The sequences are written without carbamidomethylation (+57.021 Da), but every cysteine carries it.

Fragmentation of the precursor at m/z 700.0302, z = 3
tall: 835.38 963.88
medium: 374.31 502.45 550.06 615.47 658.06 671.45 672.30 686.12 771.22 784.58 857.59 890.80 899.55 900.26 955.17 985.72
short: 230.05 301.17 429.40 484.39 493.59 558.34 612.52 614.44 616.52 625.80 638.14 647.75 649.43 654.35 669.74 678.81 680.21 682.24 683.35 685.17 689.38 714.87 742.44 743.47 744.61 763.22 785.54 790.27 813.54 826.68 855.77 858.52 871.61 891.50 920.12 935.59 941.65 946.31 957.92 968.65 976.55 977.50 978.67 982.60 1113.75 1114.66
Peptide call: [Carbamyl]-EGAEQIISEIQNQLQNLK [strong]
Mods: carbamylation on the N-terminus
Formula: C88H148N26O33
Monoisotopic mass: 2097.0702 Da
Precursor mass error: -0.7 ppm
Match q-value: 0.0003
Protein match: Transition state regulatory protein AbrB (abrB, P08874)
Protein's organism: Bacillus subtilis
Order not shown by the fragments: G2-A3, N12-Q13, L17-K18
Annotation: 374.31 = y3, 502.45 = y4, 615.47 = y5, 857.59 = y7, 429.40 = y7²⁺, 985.72 = y8, 550.06 = y9²⁺, 614.44 = y10²⁺, 658.06 = y11²⁺, 771.22 = y13²⁺, 835.38 = y14²⁺, 899.55 = y15²⁺, 963.88 = y17²⁺, 301.17 = b3, 558.34 = b5, 671.45 = b6, 784.58 = b7, 871.61 = b8, 1113.75 = b10, 742.44 = b13²⁺, 920.12 = b16²⁺, 484.39 = y4-H2O, 968.65 = y8-NH3, 890.80 = y15-H2O²⁺, 654.35 = b6-NH3, 982.60 = b9-H2O, 616.52 = y5 isotope, 672.30 = b6 isotope, 785.54 = b7 isotope, 858.52 = y7 isotope, 1114.66 = b10 isotope

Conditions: The specimen is from Bacillus subtilis subsp. subtilis str. 168. enzyme=trypsin. Note that fragmentation was by CID. The fragment scans are low resolution (about ±0.5 m/z).